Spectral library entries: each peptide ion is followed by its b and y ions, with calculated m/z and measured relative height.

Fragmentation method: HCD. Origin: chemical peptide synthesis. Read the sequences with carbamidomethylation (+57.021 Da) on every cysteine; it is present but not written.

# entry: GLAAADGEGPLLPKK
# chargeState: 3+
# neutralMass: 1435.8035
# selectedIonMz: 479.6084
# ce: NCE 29
# m/z;Height;assignment
147.1128;165;y1
171.1128;567;b2
242.1499;258;b3
275.2078;52;y2
313.1870;54;b4
348.2444;34;y6^2
372.2605;604;y3
376.7551;74;y7^2
384.2242;44;b5
469.7871;146;y9^2
485.3446;105;y4
527.3006;256;y10^2
562.8192;422;y11^2
598.3377;478;y12^2
633.8563;1000;y13^2
695.4814;112;y6
752.5029;202;y7
881.5455;40;y8
938.5670;110;y9
1053.5939;86;y10
1124.6310;57;y11
$$$$

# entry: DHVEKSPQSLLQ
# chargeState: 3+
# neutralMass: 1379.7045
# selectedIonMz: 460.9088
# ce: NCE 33
# m/z;Height;assignment
147.0764;1000;y1
253.0931;609;b2
260.1605;74;y2
305.1532;6;b5^2
348.6692;8;b6^2
352.1616;213;b3
397.1956;14;b7^2
460.2766;15;y4
461.2249;136;b8^2
481.2041;91;b4
504.7409;132;b9^2
561.2829;125;b10^2
609.2991;37;b5
617.8250;12;b11^2
633.3461;2;y11^2
696.3311;37;b6
793.3839;5;b7
921.4424;14;b8
1008.4745;11;b9
1121.5586;12;b10
$$$$

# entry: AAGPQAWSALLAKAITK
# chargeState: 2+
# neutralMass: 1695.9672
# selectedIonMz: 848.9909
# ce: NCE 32
# m/z;Height;assignment
143.0815;29;b2
147.1128;271;y1
200.1030;29;b3
248.1605;346;y2
297.1557;158;b4
361.2445;153;y3
425.2143;284;b5
432.2816;270;y4
496.2514;455;b6
560.3766;244;y5
631.4138;286;y6
668.8723;80;b14^2
682.3307;266;b7
744.4978;237;y7
749.4431;678;y14^2
777.9537;791;y15^2
813.4723;162;y16^2
857.5818;229;y8
928.6190;289;y9
953.4839;88;b10
1015.6510;1000;y10
1066.5680;62;b11
1137.6051;66;b12
1201.7303;912;y11
1272.7675;427;y12
1336.7372;88;b14
1400.8260;72;y13
1449.8213;84;b15
$$$$

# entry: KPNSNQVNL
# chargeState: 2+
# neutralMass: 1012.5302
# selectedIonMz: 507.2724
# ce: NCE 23
# m/z;Height;assignment
132.1019;98;y1
214.1186;55;b4^2
226.1550;27;b2
246.1448;575;y2
271.1401;4;b5^2
335.1694;189;b6^2
340.1979;15;b3
345.2133;48;y3
384.7036;145;b7^2
427.2299;12;b4
441.7250;257;b8^2
541.2729;34;b5
587.3148;4;y5
669.3315;504;b6
674.3468;4;y6
768.3999;1000;b7
788.3897;7;y7
882.4428;223;b8
$$$$

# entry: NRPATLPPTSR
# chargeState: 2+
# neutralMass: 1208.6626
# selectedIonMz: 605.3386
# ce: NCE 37
# m/z;Height;assignment
175.1190;212;y1
262.1510;34;y2
271.1513;436;b2
279.1557;19;y5^2
327.1901;11;b6^2
375.7165;37;b7^2
424.2429;14;b8^2
439.2412;17;b4
460.2514;32;y4
470.2665;63;y9^2
540.2889;266;b5
548.3171;43;y10^2
557.3042;394;y5
653.3729;401;b6
670.3882;90;y6
750.4257;14;b7
771.4359;99;y7
842.4730;82;y8
939.5258;1000;y9
948.5261;40;b9
1035.5582;41;b10
$$$$

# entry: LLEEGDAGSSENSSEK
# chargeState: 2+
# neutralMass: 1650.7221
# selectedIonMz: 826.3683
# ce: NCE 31
# m/z;Height;assignment
147.1128;90;y1
227.1754;900;b2
276.1554;56;y2
356.2180;319;b3
363.1874;126;y3
450.2195;192;y4
485.2606;113;b4
498.2174;31;y10^2
542.2820;18;b5
564.2624;233;y5
648.7629;24;y13^2
657.3090;63;b6
693.3050;120;y6
713.2842;46;y14^2
728.3461;42;b7
769.8263;27;y15^2
780.3370;316;y7
785.3676;18;b8
867.3690;298;y8
924.3905;1000;y9
959.4316;16;b10
995.4276;584;y10
1110.4546;252;y11
1167.4761;800;y12
1296.5186;500;y13
1425.5612;452;y14
1538.6453;37;y15
$$$$